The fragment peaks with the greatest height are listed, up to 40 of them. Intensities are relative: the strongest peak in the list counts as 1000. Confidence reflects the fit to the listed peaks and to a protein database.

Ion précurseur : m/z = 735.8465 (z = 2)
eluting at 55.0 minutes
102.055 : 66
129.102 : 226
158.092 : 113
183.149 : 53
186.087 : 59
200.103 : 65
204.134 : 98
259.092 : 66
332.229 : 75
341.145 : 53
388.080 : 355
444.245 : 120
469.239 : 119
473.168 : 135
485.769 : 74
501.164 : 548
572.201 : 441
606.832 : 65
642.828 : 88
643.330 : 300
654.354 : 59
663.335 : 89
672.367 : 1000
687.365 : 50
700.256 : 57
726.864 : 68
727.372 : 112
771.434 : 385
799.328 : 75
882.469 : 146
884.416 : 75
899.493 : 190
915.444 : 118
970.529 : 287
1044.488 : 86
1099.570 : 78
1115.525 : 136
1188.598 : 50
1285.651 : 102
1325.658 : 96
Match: C(pyrocam)DELAQVPNEKGK
How sure: moderate, 75%
Lower-ranked matches: none close
Ions assigned:
y2 +GK 204.134
y3 +K 332.229
y6 +PNE 672.367
y7 +V 771.434
y8 +Q 899.493
y9 +A 970.529
y9++ 485.769
y11++ +EL 606.832
b3 +C(pyrocam)DE 388.080
b4 +L 501.164
b5 +A 572.201
b6 +Q 700.256
b7 +V 799.328
y1-H2O 129.102
y4-NH3 444.245
y6-H2O 654.354
y8-NH3 882.469
a4 473.168
int(AQ) 200.103
int(PNE) 341.145
int(PNEK) 469.239
immonium E 102.055

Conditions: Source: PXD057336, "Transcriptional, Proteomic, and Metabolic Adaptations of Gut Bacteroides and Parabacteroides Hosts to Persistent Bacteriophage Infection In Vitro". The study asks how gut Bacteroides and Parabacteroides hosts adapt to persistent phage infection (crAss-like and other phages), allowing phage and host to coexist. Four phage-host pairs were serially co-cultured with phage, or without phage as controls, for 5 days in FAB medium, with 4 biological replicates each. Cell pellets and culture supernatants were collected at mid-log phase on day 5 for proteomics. The enzyme used for digestion was trypsin. The instrument in this experiment was Orbitrap Exploris 480; ions were fragmented by HCD.